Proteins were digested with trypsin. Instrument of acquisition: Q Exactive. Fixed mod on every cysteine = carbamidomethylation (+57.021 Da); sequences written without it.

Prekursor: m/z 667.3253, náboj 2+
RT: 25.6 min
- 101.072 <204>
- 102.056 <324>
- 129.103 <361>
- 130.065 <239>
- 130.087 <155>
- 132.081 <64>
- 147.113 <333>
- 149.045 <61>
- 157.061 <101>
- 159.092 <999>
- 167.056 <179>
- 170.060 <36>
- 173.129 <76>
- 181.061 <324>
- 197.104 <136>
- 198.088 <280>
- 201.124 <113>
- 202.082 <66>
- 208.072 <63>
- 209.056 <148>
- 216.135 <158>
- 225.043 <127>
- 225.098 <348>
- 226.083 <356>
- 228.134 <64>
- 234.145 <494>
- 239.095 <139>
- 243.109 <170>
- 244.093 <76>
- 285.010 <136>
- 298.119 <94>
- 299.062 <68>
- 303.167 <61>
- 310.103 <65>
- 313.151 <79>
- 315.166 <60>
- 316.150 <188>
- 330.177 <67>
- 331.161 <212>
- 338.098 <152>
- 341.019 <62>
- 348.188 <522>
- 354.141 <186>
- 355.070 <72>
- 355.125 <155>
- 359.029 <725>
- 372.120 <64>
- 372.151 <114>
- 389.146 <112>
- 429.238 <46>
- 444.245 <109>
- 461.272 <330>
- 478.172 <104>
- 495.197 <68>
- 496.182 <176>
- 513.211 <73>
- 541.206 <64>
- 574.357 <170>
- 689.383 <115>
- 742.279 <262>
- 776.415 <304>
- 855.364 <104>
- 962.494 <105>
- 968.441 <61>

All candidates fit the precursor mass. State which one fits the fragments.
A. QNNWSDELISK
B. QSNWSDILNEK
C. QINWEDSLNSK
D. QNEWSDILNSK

Candidate D: QNEWSDILNSK.

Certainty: 99%
Annotation: 159.092 W immonium | 348.188 y3 | 234.145 y2 | 129.103 y1-H2O | 226.083 b2-NH3 | 225.098 b2-H2O | 147.113 y1 | 461.272 y4 | 102.056 E immonium | 776.415 y7 | 742.279 b6-H2O | 331.161 y3-NH3 | 101.072 a1 | 316.150 internal SDI | 354.141 b3-H2O | 243.109 b2 | 574.357 y5 | 216.135 y2-H2O | 130.087 y1-NH3 | 355.125 b3-NH3 | 689.383 y6 | 372.151 b3 | 389.146 internal WSD | 444.245 y4-NH3 | 962.494 y8 | 855.364 b7-H2O | 244.093 internal NE | 330.177 y3-H2O | 202.082 internal NS | 228.134 internal LN | 541.206 b4-NH3 | 968.441 b8-H2O | 315.166 internal LNS | 429.238 internal SDIL